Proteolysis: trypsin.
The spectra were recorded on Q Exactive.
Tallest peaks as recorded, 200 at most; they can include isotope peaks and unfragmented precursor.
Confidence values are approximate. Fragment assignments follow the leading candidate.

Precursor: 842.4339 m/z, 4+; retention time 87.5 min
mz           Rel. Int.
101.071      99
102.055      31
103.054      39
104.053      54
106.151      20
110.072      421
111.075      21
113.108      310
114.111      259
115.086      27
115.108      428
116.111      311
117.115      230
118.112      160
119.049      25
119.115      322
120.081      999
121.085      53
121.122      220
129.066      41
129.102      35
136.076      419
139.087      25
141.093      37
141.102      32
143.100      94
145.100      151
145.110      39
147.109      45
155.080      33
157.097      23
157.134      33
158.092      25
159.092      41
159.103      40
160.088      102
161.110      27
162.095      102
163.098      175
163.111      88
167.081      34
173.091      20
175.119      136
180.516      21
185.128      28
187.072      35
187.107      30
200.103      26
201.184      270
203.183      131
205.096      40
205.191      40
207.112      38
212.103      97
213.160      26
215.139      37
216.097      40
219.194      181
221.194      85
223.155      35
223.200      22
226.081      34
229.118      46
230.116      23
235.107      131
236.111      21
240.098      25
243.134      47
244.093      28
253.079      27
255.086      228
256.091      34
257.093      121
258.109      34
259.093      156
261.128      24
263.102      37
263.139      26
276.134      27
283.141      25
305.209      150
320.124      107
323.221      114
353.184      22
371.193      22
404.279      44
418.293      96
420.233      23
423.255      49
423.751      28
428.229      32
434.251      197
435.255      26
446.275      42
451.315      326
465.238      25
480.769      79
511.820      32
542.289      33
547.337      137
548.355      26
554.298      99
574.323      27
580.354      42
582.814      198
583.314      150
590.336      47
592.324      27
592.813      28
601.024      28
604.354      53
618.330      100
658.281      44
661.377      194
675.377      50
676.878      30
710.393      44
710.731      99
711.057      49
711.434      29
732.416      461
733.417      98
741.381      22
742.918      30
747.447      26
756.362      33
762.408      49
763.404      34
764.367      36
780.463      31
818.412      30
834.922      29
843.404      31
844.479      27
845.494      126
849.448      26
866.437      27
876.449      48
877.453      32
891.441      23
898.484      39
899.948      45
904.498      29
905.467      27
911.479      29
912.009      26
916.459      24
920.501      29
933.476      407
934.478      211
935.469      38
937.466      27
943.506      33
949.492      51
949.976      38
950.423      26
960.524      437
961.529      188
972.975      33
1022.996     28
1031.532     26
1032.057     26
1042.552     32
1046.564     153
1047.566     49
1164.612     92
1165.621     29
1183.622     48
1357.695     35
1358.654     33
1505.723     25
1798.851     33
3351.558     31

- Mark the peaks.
  y1+ at 175.119, y4+ at 446.275, y5+ at 574.323, y6+ at 675.377, y7+ at 762.408, y8+ at 876.449, y9+ at 933.476, y10+ at 1046.564, y11+ at 1183.622, y13+ at 1357.695, y17++ at 899.948, y18++ at 949.492, b1+ at 434.251, b2+ at 547.337, b3+ at 604.354, b4+ at 661.377, b5+ at 732.416, b6+ at 845.494, b7+ at 960.524, b9+ at 1164.612, y1-NH3+ at 158.092, y9-NH3+ at 916.459, y17-NH3++ at 891.441, int(GAA) at 200.103, int(FGA) at 276.134, int(DFG) at 320.124, int(LEQ) at 371.193, imm. Q at 101.071, imm. E at 102.055, imm. H at 110.072, imm. Y at 136.076, whole tag at 305.209, reporter at 113.108, reporter at 114.111, reporter at 115.108, reporter at 116.111, reporter at 117.115, reporter at 118.112, reporter at 119.115, reporter at 121.122, imm. H 13C at 111.075, b1+ 13C at 435.255, b5+ 13C at 733.417, y7+ 13C at 763.404, y8+ 13C at 877.453, y9+ 13C at 934.478, b7+ 13C at 961.529, y10+ 13C at 1047.566, b9+ 13C at 1165.621

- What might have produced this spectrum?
    [+304.2054]-ELGGAIDFGAAYVLEQASSHIGNSTQATVR - 99%

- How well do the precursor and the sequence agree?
  Computed m/z 842.4362, giving -2.8 ppm error.

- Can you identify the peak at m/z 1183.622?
  That peak, m/z 1183.622, is y11+: the last 11 residues (HIGNSTQATVR), charge 1+.

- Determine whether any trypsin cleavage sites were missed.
  No missed sites.